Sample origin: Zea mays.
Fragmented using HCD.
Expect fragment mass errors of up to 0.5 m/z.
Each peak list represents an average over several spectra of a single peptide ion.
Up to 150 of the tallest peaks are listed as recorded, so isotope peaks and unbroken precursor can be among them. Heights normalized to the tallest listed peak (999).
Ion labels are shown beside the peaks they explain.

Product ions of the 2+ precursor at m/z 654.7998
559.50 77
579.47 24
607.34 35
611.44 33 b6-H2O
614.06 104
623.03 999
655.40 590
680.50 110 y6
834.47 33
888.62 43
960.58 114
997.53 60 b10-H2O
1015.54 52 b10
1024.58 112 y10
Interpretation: HM(ox)ESGALSSVM(ox)K
Confidence in the match: 90%
Other possibilities: none
Theoretical neutral mass: 1307.5850 Da | Share of listed intensity explained: 15% | Order not shown by the fragments: H1-M2, E3-A6, L7-V10, M11-K12